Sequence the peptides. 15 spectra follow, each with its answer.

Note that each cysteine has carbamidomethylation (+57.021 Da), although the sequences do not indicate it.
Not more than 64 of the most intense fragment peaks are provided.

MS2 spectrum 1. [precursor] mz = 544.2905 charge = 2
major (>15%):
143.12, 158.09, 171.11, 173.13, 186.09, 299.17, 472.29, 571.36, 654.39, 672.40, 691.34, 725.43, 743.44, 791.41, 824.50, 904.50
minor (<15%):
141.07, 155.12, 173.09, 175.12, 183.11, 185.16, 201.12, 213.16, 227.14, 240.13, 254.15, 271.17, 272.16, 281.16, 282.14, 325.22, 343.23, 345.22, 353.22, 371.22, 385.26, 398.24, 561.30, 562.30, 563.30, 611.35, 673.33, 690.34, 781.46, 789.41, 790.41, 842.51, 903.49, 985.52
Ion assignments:
ion	m/z
y1	175.12
y3	345.22
y5	561.30
y6	690.34
y7	789.41
b2	186.09
b3	299.17
b4	398.24
b3-H2O	281.16
b3-NH3	282.14
a2	158.09
a3	271.17
Putative IDs:
1. NALVESEGLR | good, 90%

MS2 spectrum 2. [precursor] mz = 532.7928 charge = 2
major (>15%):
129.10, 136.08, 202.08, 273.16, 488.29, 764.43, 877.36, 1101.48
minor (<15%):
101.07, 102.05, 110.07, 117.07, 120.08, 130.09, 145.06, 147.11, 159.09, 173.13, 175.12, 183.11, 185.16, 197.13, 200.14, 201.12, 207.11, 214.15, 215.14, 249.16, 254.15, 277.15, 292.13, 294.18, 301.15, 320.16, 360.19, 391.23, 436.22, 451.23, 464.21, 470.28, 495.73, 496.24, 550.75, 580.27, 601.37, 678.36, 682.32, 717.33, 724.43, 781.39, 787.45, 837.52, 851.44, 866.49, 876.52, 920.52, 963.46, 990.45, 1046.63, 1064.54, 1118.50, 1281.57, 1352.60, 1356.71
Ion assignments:
ion	m/z
y1	147.11
y2	294.18
y3	391.23
y4	488.29
y5	601.37
y6	764.43
y8	920.52
b2	145.06
b3	202.08
b4	301.15
b5	464.21
y1-H2O	129.10
y1-NH3	130.09
y2-NH3	277.15
y4-H2O	470.28
a2	117.07
a4	273.16
a5	436.22
internal GVY	320.16
immonium F	120.08
immonium Y	136.08
Putative IDs:
1. SGGVYIPPFK | firm, 99%

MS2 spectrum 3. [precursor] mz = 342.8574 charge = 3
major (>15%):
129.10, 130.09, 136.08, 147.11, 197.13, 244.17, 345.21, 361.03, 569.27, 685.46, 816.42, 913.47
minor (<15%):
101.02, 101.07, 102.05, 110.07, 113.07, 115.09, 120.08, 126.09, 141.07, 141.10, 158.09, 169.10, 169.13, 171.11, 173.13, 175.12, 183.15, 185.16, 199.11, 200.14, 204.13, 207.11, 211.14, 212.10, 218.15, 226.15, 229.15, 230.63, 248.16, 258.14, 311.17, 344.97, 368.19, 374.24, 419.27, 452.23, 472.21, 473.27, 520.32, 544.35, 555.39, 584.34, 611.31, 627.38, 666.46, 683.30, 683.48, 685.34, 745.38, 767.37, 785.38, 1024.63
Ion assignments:
ion	m/z
y1	147.11
y2	248.16
y3	345.21
y6	745.38
y7	816.42
y8	913.47
b2	211.14
y1-H2O	129.10
y1-NH3	130.09
a2	183.15
internal AERD	472.21
internal PAERD	569.27
immonium E	102.05
Putative IDs:
1. IPAERDPTK | firm, 99%

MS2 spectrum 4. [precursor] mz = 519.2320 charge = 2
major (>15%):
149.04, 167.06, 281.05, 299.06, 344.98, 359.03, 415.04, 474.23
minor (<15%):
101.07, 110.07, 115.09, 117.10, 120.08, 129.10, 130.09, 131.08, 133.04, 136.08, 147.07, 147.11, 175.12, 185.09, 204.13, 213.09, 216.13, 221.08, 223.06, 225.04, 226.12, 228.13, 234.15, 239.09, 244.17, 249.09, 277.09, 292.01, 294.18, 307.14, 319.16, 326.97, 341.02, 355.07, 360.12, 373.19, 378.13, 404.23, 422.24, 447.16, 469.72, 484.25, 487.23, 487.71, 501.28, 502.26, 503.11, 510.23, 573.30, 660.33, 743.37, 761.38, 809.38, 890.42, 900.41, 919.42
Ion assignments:
ion	m/z
y1	175.12
y4	474.23
y5	573.30
y6	660.33
y7	761.38
y8	890.42
b2	277.09
b3	378.13
y7-H2O	743.37
b2-CH4SO	213.09
b3-H2O	360.12
b4-H2O	447.16
a2	249.09
p-CH4SO++	487.23
p-H2O++	510.23
Putative IDs:
1. M[Oxidation]ETSVPSDR | firm, 99%

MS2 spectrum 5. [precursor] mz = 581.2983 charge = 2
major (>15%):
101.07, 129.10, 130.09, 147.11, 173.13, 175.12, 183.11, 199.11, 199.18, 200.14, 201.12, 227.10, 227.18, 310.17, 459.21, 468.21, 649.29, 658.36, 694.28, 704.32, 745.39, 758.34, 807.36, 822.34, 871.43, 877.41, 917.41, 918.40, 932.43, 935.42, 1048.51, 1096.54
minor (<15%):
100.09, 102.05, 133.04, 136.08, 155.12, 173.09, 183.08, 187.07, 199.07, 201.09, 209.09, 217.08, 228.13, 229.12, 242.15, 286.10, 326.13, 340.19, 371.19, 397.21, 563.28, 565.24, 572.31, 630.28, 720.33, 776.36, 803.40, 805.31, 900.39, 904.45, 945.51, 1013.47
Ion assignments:
ion	m/z
y1	147.11
y2	310.17
y3	397.21
y5	649.29
y6	720.33
y7	807.36
y8	935.42
y8++	468.21
y9	1048.51
b2	227.18
y1-H2O	129.10
y1-NH3	130.09
y8-H2O	917.41
y8-NH3	918.40
y8-H2O++	459.21
a2	199.18
immonium Q	101.07
immonium Y	136.08
Putative IDs:
1. LLQSAHDSYK | firm, 99%

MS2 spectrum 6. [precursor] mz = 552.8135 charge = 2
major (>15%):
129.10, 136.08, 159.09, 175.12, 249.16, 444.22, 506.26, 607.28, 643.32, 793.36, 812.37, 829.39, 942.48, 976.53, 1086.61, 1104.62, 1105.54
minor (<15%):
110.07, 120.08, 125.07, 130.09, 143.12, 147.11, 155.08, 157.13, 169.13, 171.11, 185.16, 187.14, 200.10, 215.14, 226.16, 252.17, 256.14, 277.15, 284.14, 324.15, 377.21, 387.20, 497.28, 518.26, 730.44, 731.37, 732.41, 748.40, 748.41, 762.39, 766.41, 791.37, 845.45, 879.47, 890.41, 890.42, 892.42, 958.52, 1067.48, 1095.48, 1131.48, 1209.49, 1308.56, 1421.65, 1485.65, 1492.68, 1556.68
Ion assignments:
ion	m/z
y1	147.11
y7	732.41
y8	879.47
y9	976.53
b2	226.16
b7	762.39
b9	958.52
y1-H2O	129.10
y1-NH3	130.09
p	1104.62
immonium F	120.08
Putative IDs:
1. KPFGQFGPVK | good, 90%

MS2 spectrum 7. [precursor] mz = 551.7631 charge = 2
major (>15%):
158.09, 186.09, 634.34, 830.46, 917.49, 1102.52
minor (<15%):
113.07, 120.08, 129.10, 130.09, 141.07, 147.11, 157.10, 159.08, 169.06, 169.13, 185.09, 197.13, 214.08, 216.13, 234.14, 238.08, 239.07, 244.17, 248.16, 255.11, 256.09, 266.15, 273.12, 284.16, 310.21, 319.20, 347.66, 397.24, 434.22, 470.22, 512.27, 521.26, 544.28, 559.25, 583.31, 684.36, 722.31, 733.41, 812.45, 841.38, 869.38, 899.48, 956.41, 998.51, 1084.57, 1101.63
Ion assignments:
ion	m/z
y1	147.11
y2	234.14
y4	544.28
b5	559.25
b6	722.31
b7	869.38
b8	956.41
y1-H2O	129.10
y1-NH3	130.09
y2-H2O	216.13
a7	841.38
p	1102.52
immonium F	120.08
Putative IDs:
1. GRTEDYFSK | good, 85%

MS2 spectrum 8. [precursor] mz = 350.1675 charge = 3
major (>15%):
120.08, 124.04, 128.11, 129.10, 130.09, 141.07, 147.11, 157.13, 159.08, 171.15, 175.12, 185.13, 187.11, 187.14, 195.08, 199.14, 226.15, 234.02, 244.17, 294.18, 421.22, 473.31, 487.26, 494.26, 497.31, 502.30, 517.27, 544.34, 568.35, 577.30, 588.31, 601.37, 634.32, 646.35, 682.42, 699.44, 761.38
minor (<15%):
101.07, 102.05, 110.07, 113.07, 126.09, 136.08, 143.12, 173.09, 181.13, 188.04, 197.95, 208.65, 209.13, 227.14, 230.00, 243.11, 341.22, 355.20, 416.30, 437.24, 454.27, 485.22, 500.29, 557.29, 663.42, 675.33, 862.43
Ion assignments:
ion	m/z
y1	147.11
y3	416.30
y3++	208.65
y5	646.35
y6	761.38
y7	862.43
y1-H2O	129.10
y1-NH3	130.09
a2	159.08
Putative IDs:
1. DATDDDLRK | good, 90%

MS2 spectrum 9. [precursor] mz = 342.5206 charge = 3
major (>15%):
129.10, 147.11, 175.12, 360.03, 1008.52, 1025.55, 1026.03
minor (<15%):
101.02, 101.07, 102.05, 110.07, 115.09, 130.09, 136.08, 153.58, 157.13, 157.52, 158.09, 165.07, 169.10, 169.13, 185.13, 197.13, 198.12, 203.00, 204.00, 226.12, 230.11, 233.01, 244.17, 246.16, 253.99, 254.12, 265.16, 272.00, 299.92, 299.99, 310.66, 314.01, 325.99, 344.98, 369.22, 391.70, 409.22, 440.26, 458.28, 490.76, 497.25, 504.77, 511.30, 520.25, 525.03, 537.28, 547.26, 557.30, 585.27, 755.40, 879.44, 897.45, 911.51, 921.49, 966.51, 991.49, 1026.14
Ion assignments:
ion	m/z
y1	147.11
y2	244.17
y4++	265.16
y6	755.40
y7	911.51
b4	497.25
b6++	391.70
b7	879.44
y1-H2O	129.10
y1-NH3	130.09
y4-H2O	511.30
b2-NH3	254.12
immonium E	102.05
Putative IDs:
1. NRPEERPK | good, 90%

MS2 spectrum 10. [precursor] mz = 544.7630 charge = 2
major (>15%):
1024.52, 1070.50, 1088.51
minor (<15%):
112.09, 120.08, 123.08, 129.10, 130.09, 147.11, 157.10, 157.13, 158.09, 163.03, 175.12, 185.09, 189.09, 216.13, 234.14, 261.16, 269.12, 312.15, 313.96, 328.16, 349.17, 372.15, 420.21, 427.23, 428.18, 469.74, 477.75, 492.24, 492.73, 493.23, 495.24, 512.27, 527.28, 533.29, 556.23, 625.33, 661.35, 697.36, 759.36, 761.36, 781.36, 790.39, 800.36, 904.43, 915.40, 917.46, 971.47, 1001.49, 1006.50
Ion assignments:
ion	m/z
y1	147.11
y2	234.14
y3	349.17
y4	420.21
y5	533.29
y6	661.35
y7	790.39
y8	904.43
y9	1001.49
b2	185.09
b4	428.18
b5	556.23
y1-H2O	129.10
y1-NH3	130.09
y2-H2O	216.13
y9-H2O++	492.24
y9-NH3++	492.73
a2	157.10
p	1088.51
internal NEQ	372.15
y9-NH3++ M+1	493.23
Putative IDs:
1. SPNEQLADSK | firm, 99%

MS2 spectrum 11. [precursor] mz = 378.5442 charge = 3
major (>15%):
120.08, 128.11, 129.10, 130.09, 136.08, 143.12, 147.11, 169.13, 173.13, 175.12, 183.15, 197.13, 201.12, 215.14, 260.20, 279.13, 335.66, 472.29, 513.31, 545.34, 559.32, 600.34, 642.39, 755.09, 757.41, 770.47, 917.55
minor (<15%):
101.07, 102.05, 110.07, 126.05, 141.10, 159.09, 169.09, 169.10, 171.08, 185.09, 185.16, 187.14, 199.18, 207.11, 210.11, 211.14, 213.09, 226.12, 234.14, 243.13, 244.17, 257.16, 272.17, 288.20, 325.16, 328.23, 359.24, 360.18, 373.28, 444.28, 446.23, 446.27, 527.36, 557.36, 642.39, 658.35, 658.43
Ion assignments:
ion	m/z
y1	147.11
y2	260.20
y3	373.28
y3++	187.14
y5	527.36
y6++	328.23
y7	770.47
y8	917.55
y1-H2O	129.10
y1-NH3	130.09
a1	102.05
immonium F	120.08
Putative IDs:
1. ESFDKGPIIK | firm, 99%

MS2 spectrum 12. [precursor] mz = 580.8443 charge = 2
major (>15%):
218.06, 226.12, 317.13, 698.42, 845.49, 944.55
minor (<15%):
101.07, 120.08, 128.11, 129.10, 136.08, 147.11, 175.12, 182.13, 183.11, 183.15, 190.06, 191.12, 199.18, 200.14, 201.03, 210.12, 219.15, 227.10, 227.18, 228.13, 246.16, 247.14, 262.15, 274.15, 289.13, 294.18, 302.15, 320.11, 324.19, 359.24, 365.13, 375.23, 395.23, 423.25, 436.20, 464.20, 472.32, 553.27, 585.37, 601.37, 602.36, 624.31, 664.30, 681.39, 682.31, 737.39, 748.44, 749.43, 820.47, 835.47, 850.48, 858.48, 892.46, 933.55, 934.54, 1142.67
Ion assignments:
ion	m/z
y1	175.12
y2	262.15
y3	375.23
y5	602.36
y6	749.43
y7	820.47
y8	933.55
b2	228.13
b2-H2O	210.12
b3-NH3	324.19
b4-NH3	395.23
a1	101.07
a2	200.14
immonium F	120.08
Putative IDs:
1. QVLAFNIISR | good, 90%

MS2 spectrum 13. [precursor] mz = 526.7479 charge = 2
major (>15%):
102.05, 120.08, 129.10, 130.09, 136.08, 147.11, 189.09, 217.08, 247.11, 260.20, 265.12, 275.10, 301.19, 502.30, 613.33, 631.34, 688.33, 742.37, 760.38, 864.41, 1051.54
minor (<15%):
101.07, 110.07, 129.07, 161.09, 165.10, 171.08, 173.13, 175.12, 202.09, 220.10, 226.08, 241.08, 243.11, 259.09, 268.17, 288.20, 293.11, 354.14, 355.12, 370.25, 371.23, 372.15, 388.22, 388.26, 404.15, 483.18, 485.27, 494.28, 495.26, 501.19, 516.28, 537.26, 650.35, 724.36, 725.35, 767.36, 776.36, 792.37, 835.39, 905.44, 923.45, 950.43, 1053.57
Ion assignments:
ion	m/z
y1	147.11
y2	260.20
y3	388.26
y4	502.30
y5	631.34
y6	760.38
y7	923.45
b2	293.11
y1-H2O	129.10
y1-NH3	130.09
y3-H2O	370.25
y3-NH3	371.23
y4-NH3	485.27
y5-H2O	613.33
y6-H2O	742.37
y7-H2O	905.44
b2-H2O	275.10
b3-H2O	404.15
a1	102.05
a2	265.12
internal EE-H2O	241.08
internal NQ	243.11
internal EE	259.09
internal ENQ-H2O	354.14
internal ENQ	372.15
internal EENQ	501.19
immonium Q	101.07
immonium Y	136.08
Putative IDs:
1. EYEENQLK | firm, 99%

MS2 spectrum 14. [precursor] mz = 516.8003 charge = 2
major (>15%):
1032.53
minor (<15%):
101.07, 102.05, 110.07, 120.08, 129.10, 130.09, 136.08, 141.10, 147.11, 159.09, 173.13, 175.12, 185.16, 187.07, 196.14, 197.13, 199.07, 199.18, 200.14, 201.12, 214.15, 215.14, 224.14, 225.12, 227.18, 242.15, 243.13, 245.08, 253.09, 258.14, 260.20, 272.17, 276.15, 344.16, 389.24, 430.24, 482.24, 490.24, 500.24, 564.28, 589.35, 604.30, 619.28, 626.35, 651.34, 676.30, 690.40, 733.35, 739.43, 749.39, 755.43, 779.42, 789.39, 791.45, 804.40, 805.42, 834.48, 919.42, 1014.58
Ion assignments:
ion	m/z
y1	147.11
y2	276.15
y3	389.24
y5	589.35
y6	690.40
y7	791.45
b2	242.15
y1-H2O	129.10
y1-NH3	130.09
y2-H2O	258.14
b2-H2O	224.14
b2-NH3	225.12
b6-H2O	626.35
b7-H2O	739.43
a1	101.07
a2	214.15
immonium E	102.05
Putative IDs:
1. QLTTSLIEK | firm, 99%

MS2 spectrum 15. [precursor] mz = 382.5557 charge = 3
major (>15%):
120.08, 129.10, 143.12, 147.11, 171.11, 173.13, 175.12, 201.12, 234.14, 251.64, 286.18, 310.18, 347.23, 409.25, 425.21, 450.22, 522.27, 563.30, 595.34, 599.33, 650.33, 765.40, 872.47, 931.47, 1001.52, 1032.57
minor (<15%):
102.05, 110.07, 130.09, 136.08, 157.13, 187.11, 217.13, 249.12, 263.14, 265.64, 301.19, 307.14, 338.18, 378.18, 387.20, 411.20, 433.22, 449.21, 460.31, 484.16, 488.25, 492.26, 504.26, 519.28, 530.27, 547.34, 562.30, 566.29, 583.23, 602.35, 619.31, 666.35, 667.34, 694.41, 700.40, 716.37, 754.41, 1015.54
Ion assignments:
ion	m/z
y1	147.11
y2	234.14
y3	347.23
y4	460.31
y5	547.34
y9	1032.57
y1-H2O	129.10
y1-NH3	130.09
y9-NH3	1015.54
immonium E	102.05
Putative IDs:
1. IKNENSLLSK | good, 90%

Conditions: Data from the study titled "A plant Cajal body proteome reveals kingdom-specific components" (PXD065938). The sample comes from Nicotiana benthamiana. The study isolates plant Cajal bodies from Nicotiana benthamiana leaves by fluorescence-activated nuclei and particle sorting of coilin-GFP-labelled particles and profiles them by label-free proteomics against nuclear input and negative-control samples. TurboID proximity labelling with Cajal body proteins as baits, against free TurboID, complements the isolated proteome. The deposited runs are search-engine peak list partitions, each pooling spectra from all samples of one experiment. The digestion used trypsin. Charge deconvolution was applied to those fragments whose charge was readable.